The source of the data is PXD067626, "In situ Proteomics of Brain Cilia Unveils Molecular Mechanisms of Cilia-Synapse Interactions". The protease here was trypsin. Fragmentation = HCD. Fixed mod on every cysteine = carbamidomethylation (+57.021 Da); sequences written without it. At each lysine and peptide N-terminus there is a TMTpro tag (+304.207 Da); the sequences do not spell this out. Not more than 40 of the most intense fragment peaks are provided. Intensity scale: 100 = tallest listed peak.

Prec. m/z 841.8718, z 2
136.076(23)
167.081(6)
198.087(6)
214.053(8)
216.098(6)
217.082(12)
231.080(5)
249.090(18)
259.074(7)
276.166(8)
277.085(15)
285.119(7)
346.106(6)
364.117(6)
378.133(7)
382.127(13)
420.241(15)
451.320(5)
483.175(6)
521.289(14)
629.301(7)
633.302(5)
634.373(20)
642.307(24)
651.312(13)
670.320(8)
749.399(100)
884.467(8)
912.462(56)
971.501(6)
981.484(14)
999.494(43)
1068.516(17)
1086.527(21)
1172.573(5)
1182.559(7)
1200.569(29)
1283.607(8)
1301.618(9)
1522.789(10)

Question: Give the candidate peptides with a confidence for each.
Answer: DTLDYSSNTM(ox)ES
Assignment confidence: secure, 99%

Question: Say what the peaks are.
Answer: {"749.399": "b4", "912.462": "b5", "999.494": "b6", "1200.569": "b8", "136.076": "immonium Y", "1086.527": "b7", "634.373": "b3", "249.090": "TM(ox) internal", "1068.516": "b7-H2O", "277.085": "M(ox)E internal", "420.241": "b1", "521.289": "b2", "981.484": "b6-H2O", "382.127": "y3", "217.082": "y2-H2O", "1301.618": "b9", "884.467": "a5", "1283.607": "b9-H2O", "378.133": "TM(ox)E internal", "259.074": "M(ox)E-H2O internal", "1182.559": "b8-H2O", "483.175": "y4", "971.501": "a6", "198.087": "NT-H2O internal", "216.098": "NT internal", "364.117": "y3-H2O", "231.080": "TM(ox)-H2O internal", "1172.573": "a8"}

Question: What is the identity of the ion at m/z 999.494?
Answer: m/z 999.494 is b6: the first 6 residues (DTLDYS), charge 1+.

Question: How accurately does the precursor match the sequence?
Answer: The theoretical m/z is 841.8730, which gives an error of -1.4 ppm.